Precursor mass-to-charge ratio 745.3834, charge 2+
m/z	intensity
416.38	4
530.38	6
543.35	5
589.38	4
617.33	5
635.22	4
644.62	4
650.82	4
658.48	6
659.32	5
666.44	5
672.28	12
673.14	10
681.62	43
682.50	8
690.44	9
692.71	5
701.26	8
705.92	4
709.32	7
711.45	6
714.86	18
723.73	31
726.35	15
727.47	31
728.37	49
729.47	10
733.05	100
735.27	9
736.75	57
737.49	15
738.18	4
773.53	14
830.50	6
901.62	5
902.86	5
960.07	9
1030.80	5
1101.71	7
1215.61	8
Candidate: [Carbamidomethyl]-TTEAEKNERVQK [0.70]
Measured neutral mass: 1488.752 Da
Ions assigned: parent-H2O++ at 736.75; y6+ at 773.53; b11++ at 672.28; b10+ at 1215.61; y9+ at 1101.71; y4+ at 530.38; y8+ at 1030.80; y7+ at 901.62; y11++ at 666.44; b5+ at 589.38

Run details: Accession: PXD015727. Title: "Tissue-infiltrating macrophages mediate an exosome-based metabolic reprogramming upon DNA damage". The sample was obtained from Mus musculus. Recorded for this sample: run type: fraction series; material: bone marrow-derived macrophage conditioned medium; medium: serum-free medium; time: 24 hours culture; extract: SDS-PAGE gel slices, in-gel trypsin digest. The sample was digested using trypsin. Acquisition was done on LTQ Orbitrap. MS2 resolution: low (0.5 m/z tolerance).